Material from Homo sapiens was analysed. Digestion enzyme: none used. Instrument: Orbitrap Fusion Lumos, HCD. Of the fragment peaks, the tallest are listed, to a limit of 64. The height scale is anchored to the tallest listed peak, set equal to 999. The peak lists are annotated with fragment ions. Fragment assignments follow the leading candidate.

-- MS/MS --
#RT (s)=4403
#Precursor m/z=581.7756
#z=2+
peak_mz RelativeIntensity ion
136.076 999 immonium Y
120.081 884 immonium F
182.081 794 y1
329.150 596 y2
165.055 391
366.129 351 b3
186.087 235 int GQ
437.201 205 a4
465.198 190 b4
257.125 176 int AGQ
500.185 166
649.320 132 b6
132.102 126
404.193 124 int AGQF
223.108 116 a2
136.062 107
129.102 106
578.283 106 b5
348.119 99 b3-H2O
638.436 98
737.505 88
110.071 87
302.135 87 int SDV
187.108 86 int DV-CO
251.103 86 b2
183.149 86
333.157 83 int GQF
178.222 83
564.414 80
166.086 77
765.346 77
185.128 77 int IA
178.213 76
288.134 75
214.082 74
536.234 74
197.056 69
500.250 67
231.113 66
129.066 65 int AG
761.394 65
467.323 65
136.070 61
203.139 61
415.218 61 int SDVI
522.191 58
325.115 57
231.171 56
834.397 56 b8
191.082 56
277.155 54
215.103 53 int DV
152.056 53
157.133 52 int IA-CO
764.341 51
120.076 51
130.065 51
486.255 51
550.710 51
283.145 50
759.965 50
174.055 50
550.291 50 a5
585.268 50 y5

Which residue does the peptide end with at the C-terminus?
Tyrosine [Y].

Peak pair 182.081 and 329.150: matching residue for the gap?
gap=147.069; residue=phenylalanine (F); residue mass=147.068

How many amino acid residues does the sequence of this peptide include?
Length: 10 residues.

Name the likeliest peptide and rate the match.
YSDVIAGQFY 0.99

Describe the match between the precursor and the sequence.
The calculated m/z equals 581.7744; accordingly, the error equals +2.1 ppm.

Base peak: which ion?
mz=136.076; ion=immonium Y; description=the immonium ion of tyrosine

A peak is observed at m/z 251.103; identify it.
You are looking at b2 at m/z 251.103, which corresponds to the first 2 residues (YS), charge 1+.

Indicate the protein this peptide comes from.
Cyclic GMP-AMP phosphodiesterase SMPDL3A (SMPDL3A, Q92484), residues 282 to 291.